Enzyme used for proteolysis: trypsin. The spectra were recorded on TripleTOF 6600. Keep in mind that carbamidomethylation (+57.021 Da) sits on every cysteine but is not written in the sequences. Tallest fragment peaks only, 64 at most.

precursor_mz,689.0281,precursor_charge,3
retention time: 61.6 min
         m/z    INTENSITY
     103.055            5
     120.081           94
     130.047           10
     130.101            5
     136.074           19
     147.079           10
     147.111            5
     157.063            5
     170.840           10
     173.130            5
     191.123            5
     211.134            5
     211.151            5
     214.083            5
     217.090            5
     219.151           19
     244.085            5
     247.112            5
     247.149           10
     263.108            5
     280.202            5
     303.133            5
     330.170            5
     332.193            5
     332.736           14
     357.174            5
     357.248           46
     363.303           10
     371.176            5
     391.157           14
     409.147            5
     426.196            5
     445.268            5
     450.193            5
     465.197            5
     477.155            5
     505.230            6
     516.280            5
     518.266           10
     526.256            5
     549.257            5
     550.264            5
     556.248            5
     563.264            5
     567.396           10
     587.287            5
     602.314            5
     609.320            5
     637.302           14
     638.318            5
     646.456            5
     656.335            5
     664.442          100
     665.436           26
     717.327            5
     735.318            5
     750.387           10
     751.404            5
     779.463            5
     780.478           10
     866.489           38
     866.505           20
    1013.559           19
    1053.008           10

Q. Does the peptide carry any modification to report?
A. No, none to report.

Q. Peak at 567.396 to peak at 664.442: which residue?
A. The residue mass of proline (P) is 97.053, which matches the gap of 97.046.

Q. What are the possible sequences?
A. FVFDQISSGAFSDPPLPLK
Estimated probability: 99%
Could also be: none in contention

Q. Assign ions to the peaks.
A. 120.081 is immonium F | 147.111 is y1 | 219.151 is a2 | 247.149 is b2 | 263.108 is FD internal | 303.133 is SSGA internal | 332.736 is y6++ | 357.174 is DQI internal | 357.248 is y3 | 391.157 is FDQ internal | 567.396 is y5 | 637.302 is b5 | 664.442 is y6 | 665.436 is y6 iso1 | 750.387 is b6 | 779.463 is y7 | 866.505 is y8 | 1013.559 is y9